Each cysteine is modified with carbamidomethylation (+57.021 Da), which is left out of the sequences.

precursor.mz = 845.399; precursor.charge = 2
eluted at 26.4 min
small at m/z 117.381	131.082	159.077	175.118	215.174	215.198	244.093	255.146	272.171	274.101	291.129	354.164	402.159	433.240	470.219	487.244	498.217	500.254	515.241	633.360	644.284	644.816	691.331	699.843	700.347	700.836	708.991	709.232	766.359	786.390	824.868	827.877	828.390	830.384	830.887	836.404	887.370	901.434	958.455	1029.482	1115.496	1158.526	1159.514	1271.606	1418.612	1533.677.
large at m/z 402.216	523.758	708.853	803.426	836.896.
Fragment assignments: 131.08 (a2+); 159.08 (b2+); 175.12 (y1+); 244.09 (int. DQ); 255.15 (y2-NH3+); 272.17 (y2+); 274.10 (b3+); 402.16 (b4+); 487.24 (a5+); 498.22 (b5-NH3+); 500.25 (y5+); 515.24 (b5+); 523.76 (y10++); 644.28 (b6+); 644.82 (y12++); 699.84 (y13-H2O++); 700.35 (y13-NH3++); 708.85 (y13++); 766.36 (y14++); 786.39 (y7-NH3+); 803.43 (y7+); 836.40 (precursor-H2O++); 836.90 (precursor-NH3++); 887.37 (b9+); 901.43 (y8-NH3+); 958.46 (y9-NH3+); 1029.48 (y10-NH3+); 1158.53 (y11-NH3+); 1271.61 (y12-NH3+); 1418.61 (b14+)
Peptide call: SADQLEAGDFRGGNPR
ID confidence: 0.99
Modifications: none; Formula: C69H108N24O26; Theoretical neutral mass: 1688.7867 Da; Share of listed intensity explained: 75%; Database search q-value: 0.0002; Organism: Frankia alni; Measured neutral mass: 1688.783 Da; Residues whose order the peaks leave open: S1-A2, A7-D9, F10-R11, G12-N14

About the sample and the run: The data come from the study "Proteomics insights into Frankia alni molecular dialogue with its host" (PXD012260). Organism: Frankia alni ACN14a. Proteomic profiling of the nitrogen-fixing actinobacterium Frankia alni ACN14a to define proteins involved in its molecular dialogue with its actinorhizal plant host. Conditions of this sample: strain: ACN14a. The digestion used trypsin. Note that the instrument was Q Exactive.